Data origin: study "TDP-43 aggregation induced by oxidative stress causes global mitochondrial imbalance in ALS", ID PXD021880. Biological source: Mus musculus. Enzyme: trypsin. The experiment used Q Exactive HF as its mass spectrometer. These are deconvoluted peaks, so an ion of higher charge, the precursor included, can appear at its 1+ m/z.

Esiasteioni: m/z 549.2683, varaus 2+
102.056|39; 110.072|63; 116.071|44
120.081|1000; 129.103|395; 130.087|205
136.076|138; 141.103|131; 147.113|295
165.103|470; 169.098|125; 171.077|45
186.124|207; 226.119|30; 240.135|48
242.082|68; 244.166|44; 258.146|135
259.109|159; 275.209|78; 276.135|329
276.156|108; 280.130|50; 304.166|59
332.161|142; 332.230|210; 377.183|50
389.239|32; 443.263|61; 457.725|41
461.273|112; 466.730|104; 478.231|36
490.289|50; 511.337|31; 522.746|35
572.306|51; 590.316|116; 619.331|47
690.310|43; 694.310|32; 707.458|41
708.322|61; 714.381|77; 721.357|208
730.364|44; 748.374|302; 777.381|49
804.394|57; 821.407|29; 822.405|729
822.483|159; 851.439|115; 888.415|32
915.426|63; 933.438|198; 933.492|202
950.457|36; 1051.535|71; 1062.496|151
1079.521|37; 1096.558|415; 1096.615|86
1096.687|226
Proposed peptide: FQTMEEK(+57.02)K (weak, 45%); alternatively FQTMEE(+57.02)KK (very weak, 30%)
Matched peaks for the leading candidate:
102.056|39 imm(E); 110.072|63 none; 116.071|44 none
120.081|1000 imm(F); 129.103|395 y1-H2O; 130.087|205 y1-NH3
136.076|138 none; 141.103|131 none; 147.113|295 y1
165.103|470 none; 169.098|125 none; 171.077|45 none
186.124|207 none; 226.119|30 none; 240.135|48 none
242.082|68 none; 244.166|44 none; 258.146|135 none
259.109|159 b2-NH3; 275.209|78 none; 276.135|329 b2
276.156|108 none; 280.130|50 none; 304.166|59 none
332.161|142 none; 332.230|210 y2; 377.183|50 b3
389.239|32 none; 443.263|61 y3-H2O; 457.725|41 none
461.273|112 y3; 466.730|104 y7-H2O++; 478.231|36 none
490.289|50 none; 511.337|31 none; 522.746|35 none
572.306|51 y4-H2O; 590.316|116 y4; 619.331|47 none
690.310|43 none; 694.310|32 none; 707.458|41 none
708.322|61 none; 714.381|77 none; 721.357|208 y5
730.364|44 none; 748.374|302 none; 777.381|49 none
804.394|57 y6-H2O; 821.407|29 none; 822.405|729 y6
822.483|159 none; 851.439|115 none; 888.415|32 none
915.426|63 none; 933.438|198 y7-NH3; 933.492|202 none
950.457|36 y7; 1051.535|71 none; 1062.496|151 none
1079.521|37 none; 1096.558|415 none; 1096.615|86 none
1096.687|226 none